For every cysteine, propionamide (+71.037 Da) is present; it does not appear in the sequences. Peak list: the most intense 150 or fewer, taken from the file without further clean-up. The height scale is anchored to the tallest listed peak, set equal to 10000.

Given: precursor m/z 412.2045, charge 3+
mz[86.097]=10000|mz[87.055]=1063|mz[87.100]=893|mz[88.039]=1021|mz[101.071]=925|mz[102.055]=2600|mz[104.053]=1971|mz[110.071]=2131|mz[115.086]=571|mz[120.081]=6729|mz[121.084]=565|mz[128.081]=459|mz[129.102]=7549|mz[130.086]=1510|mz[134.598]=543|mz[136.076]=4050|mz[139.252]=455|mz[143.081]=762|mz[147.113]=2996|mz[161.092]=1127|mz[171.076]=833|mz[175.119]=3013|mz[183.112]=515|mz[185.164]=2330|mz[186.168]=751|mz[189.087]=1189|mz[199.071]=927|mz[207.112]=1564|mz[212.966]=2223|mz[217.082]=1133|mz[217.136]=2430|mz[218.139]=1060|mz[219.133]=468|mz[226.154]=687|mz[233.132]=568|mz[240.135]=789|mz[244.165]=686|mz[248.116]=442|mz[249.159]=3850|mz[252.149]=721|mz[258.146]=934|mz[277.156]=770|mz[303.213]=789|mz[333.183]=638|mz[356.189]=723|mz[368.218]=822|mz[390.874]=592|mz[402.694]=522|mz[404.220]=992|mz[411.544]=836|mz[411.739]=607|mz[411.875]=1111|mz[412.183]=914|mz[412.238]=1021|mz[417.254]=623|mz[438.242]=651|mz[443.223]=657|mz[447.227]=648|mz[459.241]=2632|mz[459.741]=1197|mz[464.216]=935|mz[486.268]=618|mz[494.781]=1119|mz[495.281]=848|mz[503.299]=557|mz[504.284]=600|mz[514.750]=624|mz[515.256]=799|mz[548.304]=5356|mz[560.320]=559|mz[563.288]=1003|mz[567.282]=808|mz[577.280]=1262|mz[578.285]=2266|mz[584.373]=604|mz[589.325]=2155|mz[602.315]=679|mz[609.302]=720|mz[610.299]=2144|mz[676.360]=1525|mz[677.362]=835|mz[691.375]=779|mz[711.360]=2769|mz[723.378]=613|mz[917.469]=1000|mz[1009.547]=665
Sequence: TSEPKEVMGEK
Conf.: 99%
Mods: none
Formula: C51H87N13O20S
Calculated mass: 1233.5911 Da
Precursor mass error: +0.5 ppm
Backbone bonds with an ion: 7 of 10
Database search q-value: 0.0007
Species: Bos taurus
Order not fixed by the main ion series: P4-E6, G9-E10
Identified fragments: 129.102 y1-18, 147.113 y1, 459.241 y8^2, 102.055 Imm-E, 104.053 Imm-M, 130.086 y1-17, 459.741 y8^2+i, 189.087 b2, 161.092 a2, 563.288 y5, 917.469 y8, 464.216 y4, 258.146 y2-18, 171.076 b2-18, 567.282 y10^2, 515.256 y9-17^2, 333.183 y3, 514.750 y9-18^2

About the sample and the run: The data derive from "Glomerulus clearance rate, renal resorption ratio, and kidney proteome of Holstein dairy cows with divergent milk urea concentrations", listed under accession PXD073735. Sample from Bos taurus. Sample conditions: strain: German Holstein; material: kidney cortex and medulla; medium: total mixed ration, 15% crude protein. Proteolysis was carried out with trypsin. Spectrometer: Q Exactive HF.